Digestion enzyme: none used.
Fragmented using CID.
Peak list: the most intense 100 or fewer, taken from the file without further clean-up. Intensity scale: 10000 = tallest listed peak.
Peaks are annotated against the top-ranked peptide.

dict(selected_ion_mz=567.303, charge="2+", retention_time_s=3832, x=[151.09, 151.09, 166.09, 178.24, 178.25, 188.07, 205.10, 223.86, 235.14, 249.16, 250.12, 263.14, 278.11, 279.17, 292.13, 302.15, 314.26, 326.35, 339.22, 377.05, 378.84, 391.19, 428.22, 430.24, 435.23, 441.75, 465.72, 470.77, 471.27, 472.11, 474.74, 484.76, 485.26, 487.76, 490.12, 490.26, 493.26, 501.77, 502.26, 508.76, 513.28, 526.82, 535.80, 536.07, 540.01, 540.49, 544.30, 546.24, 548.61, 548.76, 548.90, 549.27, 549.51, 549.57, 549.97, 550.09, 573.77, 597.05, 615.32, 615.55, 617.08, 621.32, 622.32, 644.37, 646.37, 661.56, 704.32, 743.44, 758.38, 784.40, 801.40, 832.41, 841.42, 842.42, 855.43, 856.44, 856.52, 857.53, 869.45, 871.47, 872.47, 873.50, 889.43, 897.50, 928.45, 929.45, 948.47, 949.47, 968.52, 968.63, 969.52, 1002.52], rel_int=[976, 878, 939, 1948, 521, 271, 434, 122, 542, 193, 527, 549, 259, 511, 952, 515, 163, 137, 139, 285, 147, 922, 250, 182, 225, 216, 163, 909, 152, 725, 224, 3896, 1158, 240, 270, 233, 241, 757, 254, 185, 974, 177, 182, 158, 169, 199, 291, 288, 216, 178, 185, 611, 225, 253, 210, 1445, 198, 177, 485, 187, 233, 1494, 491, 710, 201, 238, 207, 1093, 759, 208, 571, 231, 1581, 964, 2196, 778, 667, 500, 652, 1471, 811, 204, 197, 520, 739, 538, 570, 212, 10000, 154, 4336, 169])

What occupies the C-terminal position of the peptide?
F = phenylalanine.

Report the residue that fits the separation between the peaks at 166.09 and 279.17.
Taking the difference yields 113.08, in agreement with leucine or isoleucine (L/I), residue mass 113.08.

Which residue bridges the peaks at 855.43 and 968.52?
Gap 113.09: leucine or isoleucine (L/I), residue mass 113.08.

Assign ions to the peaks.
166.09 = y1, 279.17 = y2, 621.32 = y6, 758.38 = y7, 871.47 = y8, 263.14 = b2, 513.28 = b4, 784.40 = b7, 855.43 = b8, 428.22 = b8^2+, 968.52 = b9, 484.76 = b9^2+, 508.76 = y9-18^2+, 235.14 = a2, 485.26 = b9^2+ 13C, 622.32 = y6 13C, 856.44 = b8 13C, 872.47 = y8 13C, 969.52 = b9 13C

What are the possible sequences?
VYIHPSSALF
Confidence: near certain, 99%
Could also be: -

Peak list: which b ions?
b2, b4, b7, b8 and b9.

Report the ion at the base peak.
That's b9 at m/z 968.52, in other words the first 9 residues (VYIHPSSAL), charge 1+.

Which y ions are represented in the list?
y1, y2, y6, y7 and y8.

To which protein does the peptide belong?
ATP-dependent RNA helicase DHX8 (DHX8, Q14562), residues 1133 to 1142.